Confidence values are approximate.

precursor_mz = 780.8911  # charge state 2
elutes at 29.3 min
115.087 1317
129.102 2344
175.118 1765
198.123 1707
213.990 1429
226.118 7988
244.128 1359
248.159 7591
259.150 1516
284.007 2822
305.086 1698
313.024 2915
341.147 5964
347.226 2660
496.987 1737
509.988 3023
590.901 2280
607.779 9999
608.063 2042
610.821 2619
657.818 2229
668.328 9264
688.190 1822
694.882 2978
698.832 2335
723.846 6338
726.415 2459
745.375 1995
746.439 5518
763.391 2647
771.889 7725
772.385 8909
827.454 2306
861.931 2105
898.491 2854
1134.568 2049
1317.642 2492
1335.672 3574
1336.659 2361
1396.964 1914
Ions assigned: 248.16 (y2); 347.23 (y3); 726.42 (y6); 827.45 (y7); 898.49 (y8); 610.82 (y11^2); 1335.67 (y12); 668.33 (y12^2); 226.12 (b2); 341.15 (b3); 607.78 (b11^2); 129.10 (y1-18); 1317.64 (y12-18); 723.85 (y13-17^2); 698.83 (b13-18^2); 198.12 (a2); 771.89 (precursor-18^2); 772.39 (precursor-17^2)
First choice: PQN(deam)GHQATHLEVTK (confident)
Chemical formula: C66H105N21O23; Protein's organism: Homo sapiens; Order not fixed by the main ion series: P1-Q2, G4-Q6, H9-E11, T13-K14

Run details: Sample from Homo sapiens. Tandem mass spectra were obtained by HCD.